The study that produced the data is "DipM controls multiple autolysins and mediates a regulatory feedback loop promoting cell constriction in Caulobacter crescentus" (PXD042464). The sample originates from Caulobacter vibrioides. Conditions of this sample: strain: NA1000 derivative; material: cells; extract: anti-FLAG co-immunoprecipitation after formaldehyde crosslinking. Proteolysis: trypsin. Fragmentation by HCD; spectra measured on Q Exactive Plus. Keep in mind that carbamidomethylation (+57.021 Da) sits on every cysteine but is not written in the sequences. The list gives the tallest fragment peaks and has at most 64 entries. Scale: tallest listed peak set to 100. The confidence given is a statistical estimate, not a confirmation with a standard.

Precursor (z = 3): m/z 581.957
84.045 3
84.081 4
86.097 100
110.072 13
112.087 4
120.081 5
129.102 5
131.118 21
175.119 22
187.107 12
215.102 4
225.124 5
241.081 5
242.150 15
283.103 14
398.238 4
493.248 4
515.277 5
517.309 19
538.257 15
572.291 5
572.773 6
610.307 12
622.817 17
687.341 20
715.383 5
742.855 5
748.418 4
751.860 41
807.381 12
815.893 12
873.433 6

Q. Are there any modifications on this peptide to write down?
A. No, there is none to report.

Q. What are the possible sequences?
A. {"IQEETNRPGSDGTALR": 0.99}

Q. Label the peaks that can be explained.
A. 86.097 L/I immonium, 751.860 y14++, 175.119 y1, 687.341 y13++, 517.309 y5, 622.817 y12++, 242.150 b2, 815.893 y15++, 807.381 y15-NH3++, 873.433 y9, 225.124 b2-NH3, 742.855 y14-H2O++, 572.291 y11++, 515.277 y10++, 112.087 R-NH3 immonium, 84.045 E-H2O immonium